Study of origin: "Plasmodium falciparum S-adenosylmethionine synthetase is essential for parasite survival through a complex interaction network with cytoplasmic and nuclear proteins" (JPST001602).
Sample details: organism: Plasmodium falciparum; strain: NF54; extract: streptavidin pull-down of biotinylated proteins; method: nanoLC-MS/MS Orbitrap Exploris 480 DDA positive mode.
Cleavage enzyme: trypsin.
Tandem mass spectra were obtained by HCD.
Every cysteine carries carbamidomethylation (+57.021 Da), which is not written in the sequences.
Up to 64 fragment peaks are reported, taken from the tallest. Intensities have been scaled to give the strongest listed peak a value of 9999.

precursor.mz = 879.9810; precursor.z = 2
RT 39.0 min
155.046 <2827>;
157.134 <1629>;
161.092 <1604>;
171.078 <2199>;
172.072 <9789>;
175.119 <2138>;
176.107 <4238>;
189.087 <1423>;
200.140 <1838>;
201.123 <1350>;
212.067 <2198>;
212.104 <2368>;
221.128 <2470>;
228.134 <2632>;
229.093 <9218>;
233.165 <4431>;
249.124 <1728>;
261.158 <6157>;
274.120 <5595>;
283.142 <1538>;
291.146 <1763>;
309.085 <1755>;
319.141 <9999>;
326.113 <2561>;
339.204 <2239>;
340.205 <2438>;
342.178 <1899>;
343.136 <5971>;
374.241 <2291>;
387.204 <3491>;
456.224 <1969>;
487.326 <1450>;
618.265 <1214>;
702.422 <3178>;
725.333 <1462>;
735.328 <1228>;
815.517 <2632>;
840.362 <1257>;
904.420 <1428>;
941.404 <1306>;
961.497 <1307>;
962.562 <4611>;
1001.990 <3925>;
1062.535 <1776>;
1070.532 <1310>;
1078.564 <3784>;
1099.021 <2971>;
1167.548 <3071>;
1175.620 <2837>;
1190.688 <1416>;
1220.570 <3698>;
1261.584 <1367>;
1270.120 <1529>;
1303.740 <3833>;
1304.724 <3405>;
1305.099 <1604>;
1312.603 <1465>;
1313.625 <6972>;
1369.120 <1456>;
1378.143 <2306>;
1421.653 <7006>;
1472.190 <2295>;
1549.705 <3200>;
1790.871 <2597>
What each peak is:
261.158 → y2
374.241 → y3
487.326 → y4
702.422 → y6
962.562 → y8
1303.740 → y11
229.093 → b2
343.136 → b3
456.224 → b4
212.067 → b2-NH3
326.113 → b3-NH3
342.178 → internal NNI
Best candidate: NNNINNIFINTLINK - almost certain
Modified residues: none; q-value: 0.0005; Measured neutral mass: 1757.947 Da